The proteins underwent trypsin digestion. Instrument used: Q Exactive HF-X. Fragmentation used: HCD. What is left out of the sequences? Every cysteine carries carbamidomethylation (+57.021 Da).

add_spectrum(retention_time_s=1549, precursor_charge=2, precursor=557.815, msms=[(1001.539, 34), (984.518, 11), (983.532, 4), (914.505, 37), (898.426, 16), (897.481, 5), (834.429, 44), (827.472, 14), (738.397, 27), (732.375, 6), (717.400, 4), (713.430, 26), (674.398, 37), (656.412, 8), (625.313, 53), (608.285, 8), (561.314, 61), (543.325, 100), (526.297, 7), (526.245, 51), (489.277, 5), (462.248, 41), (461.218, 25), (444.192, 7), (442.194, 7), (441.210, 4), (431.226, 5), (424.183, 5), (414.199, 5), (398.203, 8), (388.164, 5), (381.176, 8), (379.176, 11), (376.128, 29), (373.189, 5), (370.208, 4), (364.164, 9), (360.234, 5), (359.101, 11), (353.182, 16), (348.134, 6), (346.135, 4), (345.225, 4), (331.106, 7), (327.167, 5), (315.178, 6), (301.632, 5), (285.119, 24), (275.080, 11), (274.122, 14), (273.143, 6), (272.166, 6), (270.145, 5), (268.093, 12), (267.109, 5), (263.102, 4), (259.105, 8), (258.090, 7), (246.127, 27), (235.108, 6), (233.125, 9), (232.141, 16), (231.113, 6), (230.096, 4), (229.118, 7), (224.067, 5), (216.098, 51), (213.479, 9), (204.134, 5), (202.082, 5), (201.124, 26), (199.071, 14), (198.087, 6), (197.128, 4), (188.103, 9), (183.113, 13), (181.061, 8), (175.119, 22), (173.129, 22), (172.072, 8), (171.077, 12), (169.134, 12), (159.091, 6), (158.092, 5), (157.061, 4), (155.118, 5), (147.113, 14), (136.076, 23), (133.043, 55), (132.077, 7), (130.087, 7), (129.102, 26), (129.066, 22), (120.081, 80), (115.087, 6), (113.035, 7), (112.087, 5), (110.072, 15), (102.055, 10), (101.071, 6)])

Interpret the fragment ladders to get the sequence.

The 2+ precursor ion, m/z 557.815, has neutral mass 1113.615 Da.

Stepping through the y ions from the C-terminus, beginning from water plus a proton (19.018):
y1 175.119: +156.101 = R
y3 345.225: +170.106 = a gap that fits A + V, or G + L/I (order open)
y5 543.325: +198.100 = a gap that fits P + T (order open)
y6 656.412: +113.087 = L/I
y7 713.430: +57.018 = G
y8 827.472: +114.042 = N
y9 914.505: +87.033 = S
y10 1001.539: +87.034 = S
From the last y ion to the whole peptide (MH+): 113.08 = L/I

Reading, N- to C-terminus: LSSNGL[198.100 Da][170.106 Da]R (unresolved stretches are given as masses). L stands for leucine or isoleucine, which have the same mass.

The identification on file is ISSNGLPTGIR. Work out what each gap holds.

198.100 Da is PT, whose residues add up to 198.100.
170.106 Da is GI, whose residues add up to 170.106.
Peptide mass: 1113.614 Da (calculated).

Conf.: 0.99
Fragment ions:
Imm-R-NH3 112.087
y1-NH3 158.092
a2 173.129
y1 175.119
b2-H2O 183.113
b2 201.124
int SNG 259.105
b3-H2O 270.145
y5²⁺ 272.166
y3 345.225
int SSNG 346.135
b5-H2O 441.210
b5-NH3 442.194
y5-NH3 526.297
y5 543.325
y6 656.412
y7 713.430
y8 827.472
y9-NH3 897.481
y9 914.505
y10-H2O 983.532
y10-NH3 984.518
y10 1001.539
Further peaks fit a co-eluting peptide: TNCLVFM[Oxidation]GR/2 at m/z 557.26, with b2 216.098, y2 232.141, b3 376.128, y3 379.176, y4 526.245, y5 625.313, y6 738.397, y7 898.426